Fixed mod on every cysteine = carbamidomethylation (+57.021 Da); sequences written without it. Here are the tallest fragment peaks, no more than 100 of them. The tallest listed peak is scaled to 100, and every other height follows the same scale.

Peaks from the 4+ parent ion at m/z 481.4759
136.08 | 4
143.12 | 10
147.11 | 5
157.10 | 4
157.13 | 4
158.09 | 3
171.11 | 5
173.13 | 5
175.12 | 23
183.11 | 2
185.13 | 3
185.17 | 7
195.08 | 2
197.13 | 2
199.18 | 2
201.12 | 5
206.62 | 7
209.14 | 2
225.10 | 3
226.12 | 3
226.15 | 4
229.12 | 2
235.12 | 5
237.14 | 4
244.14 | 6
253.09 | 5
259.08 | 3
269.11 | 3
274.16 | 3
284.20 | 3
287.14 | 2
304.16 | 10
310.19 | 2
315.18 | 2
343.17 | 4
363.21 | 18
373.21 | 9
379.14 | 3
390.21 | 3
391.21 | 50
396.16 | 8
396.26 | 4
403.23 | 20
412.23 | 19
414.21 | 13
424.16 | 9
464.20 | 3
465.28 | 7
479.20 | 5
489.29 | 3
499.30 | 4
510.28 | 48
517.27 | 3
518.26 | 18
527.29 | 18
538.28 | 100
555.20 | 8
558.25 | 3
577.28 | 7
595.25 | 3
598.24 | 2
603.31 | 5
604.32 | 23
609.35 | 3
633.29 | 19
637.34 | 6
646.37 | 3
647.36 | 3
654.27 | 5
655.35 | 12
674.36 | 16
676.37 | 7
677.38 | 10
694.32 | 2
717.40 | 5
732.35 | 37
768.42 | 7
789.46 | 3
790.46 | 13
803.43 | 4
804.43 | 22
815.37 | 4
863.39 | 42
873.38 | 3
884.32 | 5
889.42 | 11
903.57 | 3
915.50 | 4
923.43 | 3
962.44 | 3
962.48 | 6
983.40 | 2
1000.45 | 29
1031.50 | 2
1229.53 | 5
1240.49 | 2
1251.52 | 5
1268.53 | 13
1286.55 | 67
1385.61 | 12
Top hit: RSFFVGNDHMVDDVER (almost certain, 99%)
Molecular formula: C82H123N25O27S; Calculated monoisotopic mass: 1921.8741 Da; Share of listed intensity explained: 58%; Species: Enterobacter cloacae; Order not shown by the fragments: R1-S2
Annotated peaks: 157.10 is internal VG; 158.09 is y1-NH3; 175.12 is y1; 201.12 is internal VE-CO; 225.10 is internal DH-CO; 229.12 is internal VE; 244.14 is b2; 253.09 is internal DH; 269.11 is internal HM; 287.14 is y2-NH3; 304.16 is y2; 363.21 is a3; 391.21 is b3; 403.23 is y3; 424.16 is internal GNDH; 510.28 is a4; 518.26 is y4; 538.28 is b4; 558.25 is y9^2; 633.29 is y5; 694.32 is b12-H2O^2; 732.35 is y6; 863.39 is y7; 923.43 is b8; 1000.45 is y8; 1229.53 is y10; 1268.53 is y11-H2O; 1286.55 is y11; 1385.61 is y12

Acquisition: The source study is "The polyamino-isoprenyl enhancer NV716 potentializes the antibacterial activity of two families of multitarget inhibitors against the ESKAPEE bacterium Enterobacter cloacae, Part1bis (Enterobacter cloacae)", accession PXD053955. Taxon: Enterobacter cloacae. Conditions of this sample: strain: ATCC 23355; material: cell lysate; extract: streptavidin enrichment of click-labelled proteins. The protease used was trypsin. Spectra from Q Exactive Plus. Peaks come from MaxQuant's processed lists, in which most multiply charged fragments are given as 1+.